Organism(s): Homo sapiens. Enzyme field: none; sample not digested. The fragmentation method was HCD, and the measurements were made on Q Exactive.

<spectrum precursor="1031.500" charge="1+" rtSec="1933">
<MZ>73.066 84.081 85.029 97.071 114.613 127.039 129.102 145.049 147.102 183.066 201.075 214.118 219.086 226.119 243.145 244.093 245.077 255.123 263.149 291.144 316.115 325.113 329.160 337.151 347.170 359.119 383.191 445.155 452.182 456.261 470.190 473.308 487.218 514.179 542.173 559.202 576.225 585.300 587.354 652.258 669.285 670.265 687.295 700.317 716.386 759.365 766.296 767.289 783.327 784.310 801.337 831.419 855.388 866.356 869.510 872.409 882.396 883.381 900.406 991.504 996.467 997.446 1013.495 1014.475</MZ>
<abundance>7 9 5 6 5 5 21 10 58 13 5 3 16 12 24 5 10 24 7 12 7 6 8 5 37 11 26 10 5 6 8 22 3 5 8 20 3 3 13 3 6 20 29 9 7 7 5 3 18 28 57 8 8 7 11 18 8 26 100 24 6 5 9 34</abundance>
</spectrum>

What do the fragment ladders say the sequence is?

For precursor m/z 1031.500 and charge 1+: neutral mass 1030.493 Da.

Here is the y series, read from the C-terminus and starting from water plus a proton (19.018):
y? 473.308: +454.290 = unidentified residues
y? 587.354: +114.046 = N
y? 716.386: +129.032 = E
y? 831.419: +115.033 = D
From the last y ion to the intact peptide (MH+): 200.08 = possibly A + E, or C + P (order not shown)

b ions, from the N-terminus, starting at a proton (1.007):
b? 316.115: +315.108 = possibly E + W (order not shown)
b? 445.155: +129.040 = E
b? 559.202: +114.047 = N
b? 687.295: +128.093 = K
b? 801.337: +114.042 = N
b? 900.406: +99.069 = V
Interval from the last b ion to the full peptide (MH+ less H2O): 113.08 = L/I

From these steps alone: <200.08>DENKNVL. L stands for leucine or isoleucine, which have the same mass.

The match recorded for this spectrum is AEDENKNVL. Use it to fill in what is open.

- AE: calculated 200.080, observed 200.08
Peptide mass: 1030.493 Da (calculated).

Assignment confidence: 99%
Marked peaks:
| m/z | ion |
|---|---|
| 473.308 | y4 |
| 587.354 | y5 |
| 716.386 | y6 |
| 831.419 | y7 |
| 316.115 | b3 |
| 445.155 | b4 |
| 559.202 | b5 |
| 687.295 | b6 |
| 801.337 | b7 |
| 900.406 | b8 |
| 542.173 | b5-NH3 |
| 669.285 | b6-H2O |
| 670.265 | b6-NH3 |
| 783.327 | b7-H2O |
| 784.310 | b7-NH3 |
| 882.396 | b8-H2O |
| 883.381 | b8-NH3 |
| 872.409 | a8 |
| 1013.495 | p-H2O |
| 1014.475 | p-NH3 |
| 214.118 | internal NV |
| 243.145 | internal NK |
| 244.093 | internal EN |
| 245.077 | internal ED |
| 359.119 | internal DEN |
| 487.218 | internal DENK |
| 84.081 | imm. K-NH3 |